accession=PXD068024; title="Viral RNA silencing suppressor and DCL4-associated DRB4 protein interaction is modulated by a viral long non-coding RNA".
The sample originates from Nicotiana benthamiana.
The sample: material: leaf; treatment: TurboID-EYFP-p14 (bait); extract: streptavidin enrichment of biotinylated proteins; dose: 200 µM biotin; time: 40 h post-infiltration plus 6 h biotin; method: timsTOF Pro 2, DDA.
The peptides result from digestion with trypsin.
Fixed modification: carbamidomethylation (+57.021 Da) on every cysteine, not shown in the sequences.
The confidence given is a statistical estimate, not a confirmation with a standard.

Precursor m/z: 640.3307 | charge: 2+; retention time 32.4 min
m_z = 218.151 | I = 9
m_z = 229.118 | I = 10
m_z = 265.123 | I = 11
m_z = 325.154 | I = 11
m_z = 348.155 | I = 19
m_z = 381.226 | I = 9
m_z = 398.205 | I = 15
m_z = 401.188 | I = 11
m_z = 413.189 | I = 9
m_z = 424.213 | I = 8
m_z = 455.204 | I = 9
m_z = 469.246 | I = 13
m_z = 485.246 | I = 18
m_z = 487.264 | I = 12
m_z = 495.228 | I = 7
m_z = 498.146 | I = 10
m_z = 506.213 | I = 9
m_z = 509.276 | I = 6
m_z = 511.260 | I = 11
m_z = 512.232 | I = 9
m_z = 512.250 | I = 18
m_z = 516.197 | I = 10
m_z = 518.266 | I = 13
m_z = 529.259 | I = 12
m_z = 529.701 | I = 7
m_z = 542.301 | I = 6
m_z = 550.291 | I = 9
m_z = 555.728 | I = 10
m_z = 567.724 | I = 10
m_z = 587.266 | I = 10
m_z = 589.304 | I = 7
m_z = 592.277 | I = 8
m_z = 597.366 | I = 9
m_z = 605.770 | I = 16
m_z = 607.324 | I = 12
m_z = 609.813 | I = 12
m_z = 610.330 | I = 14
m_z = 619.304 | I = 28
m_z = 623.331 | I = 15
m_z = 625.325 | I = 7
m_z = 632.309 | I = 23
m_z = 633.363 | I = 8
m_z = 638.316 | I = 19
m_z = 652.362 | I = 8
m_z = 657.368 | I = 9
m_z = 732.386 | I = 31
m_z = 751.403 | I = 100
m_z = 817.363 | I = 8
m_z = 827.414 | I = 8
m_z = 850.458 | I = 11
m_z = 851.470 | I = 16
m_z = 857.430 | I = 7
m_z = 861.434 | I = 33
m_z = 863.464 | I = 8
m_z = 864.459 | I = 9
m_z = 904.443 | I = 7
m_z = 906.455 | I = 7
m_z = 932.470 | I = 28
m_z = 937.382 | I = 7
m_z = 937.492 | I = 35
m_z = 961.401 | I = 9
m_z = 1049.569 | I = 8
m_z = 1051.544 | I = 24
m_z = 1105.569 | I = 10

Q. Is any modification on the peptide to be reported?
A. No, none.

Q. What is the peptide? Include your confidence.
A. DINSVLEQYAK (near certain, 99%)

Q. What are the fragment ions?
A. y2 218.151, b2 229.118, b3-H2O 325.154, y8++ 469.246, y4 509.276, b5-H2O 511.260, b5-NH3 512.232, b5 529.259, b6-NH3 625.325, y5 638.316, y6 751.403, y7 850.458, y8 937.492, y9 1051.544